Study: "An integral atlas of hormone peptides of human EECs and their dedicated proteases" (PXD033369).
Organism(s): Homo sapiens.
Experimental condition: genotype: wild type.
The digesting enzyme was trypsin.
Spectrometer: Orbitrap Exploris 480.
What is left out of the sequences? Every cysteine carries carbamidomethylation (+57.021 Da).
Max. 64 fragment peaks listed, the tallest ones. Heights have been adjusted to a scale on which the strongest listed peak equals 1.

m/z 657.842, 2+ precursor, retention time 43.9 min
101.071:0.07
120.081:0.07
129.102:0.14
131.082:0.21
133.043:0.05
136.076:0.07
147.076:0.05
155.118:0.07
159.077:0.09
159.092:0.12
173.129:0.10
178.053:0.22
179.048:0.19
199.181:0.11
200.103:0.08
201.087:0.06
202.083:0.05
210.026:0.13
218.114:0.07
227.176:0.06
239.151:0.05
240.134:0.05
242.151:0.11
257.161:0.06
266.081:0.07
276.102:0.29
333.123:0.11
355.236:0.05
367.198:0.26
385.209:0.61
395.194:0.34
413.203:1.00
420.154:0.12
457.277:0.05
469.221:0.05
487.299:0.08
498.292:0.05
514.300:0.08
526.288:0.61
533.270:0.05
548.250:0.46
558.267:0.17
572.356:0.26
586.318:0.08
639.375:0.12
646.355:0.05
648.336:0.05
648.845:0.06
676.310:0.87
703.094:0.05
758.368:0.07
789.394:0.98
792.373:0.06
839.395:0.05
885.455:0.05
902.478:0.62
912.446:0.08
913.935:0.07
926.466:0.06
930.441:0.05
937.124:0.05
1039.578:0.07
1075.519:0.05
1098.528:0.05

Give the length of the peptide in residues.
It contains 12 residues.

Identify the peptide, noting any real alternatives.
[Gln->pyro-Glu]-QTSILIQKSGPC
P(correct): 99%

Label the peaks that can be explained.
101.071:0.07 imm. Q
120.081:0.07 n/a
129.102:0.14 n/a
131.082:0.21 n/a
133.043:0.05 imm. C(cam)
136.076:0.07 n/a
147.076:0.05 n/a
155.118:0.07 n/a
159.077:0.09 n/a
159.092:0.12 n/a
173.129:0.10 n/a
178.053:0.22 n/a
179.048:0.19 y1
199.181:0.11 int IL-CO
200.103:0.08 n/a
201.087:0.06 n/a
202.083:0.05 n/a
210.026:0.13 n/a
218.114:0.07 n/a
227.176:0.06 int IL
239.151:0.05 n/a
240.134:0.05 n/a
242.151:0.11 int IQ
257.161:0.06 int QK
266.081:0.07 n/a
276.102:0.29 y2
333.123:0.11 y3
355.236:0.05 int LIQ
367.198:0.26 n/a
385.209:0.61 a4
395.194:0.34 n/a
413.203:1.00 b4
420.154:0.12 y4
457.277:0.05 int IQKS
469.221:0.05 n/a
487.299:0.08 n/a
498.292:0.05 a5
514.300:0.08 n/a
526.288:0.61 b5
533.270:0.05 n/a
548.250:0.46 y5
558.267:0.17 n/a
572.356:0.26 n/a
586.318:0.08 n/a
639.375:0.12 b6
646.355:0.05 n/a
648.336:0.05 n/a
648.845:0.06 n/a
676.310:0.87 y6
703.094:0.05 n/a
758.368:0.07 n/a
789.394:0.98 y7
792.373:0.06 n/a
839.395:0.05 n/a
885.455:0.05 y8-NH3
902.478:0.62 y8
912.446:0.08 n/a
913.935:0.07 n/a
926.466:0.06 n/a
930.441:0.05 n/a
937.124:0.05 n/a
1039.578:0.07 b10
1075.519:0.05 n/a
1098.528:0.05 n/a

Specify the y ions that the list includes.
y1, y2, y3, y4, y5, y6, y7 and y8.